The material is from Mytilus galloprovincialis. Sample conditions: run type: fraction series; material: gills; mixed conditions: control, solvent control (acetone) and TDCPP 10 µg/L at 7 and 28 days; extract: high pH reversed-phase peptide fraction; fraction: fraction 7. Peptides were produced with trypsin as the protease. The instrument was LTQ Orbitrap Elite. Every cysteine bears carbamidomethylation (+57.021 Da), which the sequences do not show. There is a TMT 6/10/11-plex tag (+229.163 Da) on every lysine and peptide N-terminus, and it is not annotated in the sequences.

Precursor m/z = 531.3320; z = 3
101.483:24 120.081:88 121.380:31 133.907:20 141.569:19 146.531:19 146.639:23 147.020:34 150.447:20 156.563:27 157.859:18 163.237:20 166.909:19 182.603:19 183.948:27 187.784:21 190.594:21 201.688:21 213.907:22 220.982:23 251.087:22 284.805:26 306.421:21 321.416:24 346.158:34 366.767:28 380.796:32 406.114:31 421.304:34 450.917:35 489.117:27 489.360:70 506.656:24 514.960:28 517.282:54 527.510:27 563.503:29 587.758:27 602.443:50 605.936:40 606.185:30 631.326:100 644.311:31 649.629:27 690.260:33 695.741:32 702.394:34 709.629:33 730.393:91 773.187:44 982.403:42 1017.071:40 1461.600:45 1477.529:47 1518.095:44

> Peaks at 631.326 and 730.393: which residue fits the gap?
Measured gap 99.067 versus residue mass 99.068: a match to valine (V).

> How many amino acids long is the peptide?
Residue count: 10.

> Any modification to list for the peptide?
No modifications to list.

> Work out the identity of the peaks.
F immonium (120.081), y2 (489.360), b3 (517.282), y3 (602.443), b4 (631.326), a5 (702.394), b5 (730.393)

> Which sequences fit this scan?
TADNVFLLLK - 98%

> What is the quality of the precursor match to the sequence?
The expected m/z is 531.3323, making the error -0.6 ppm.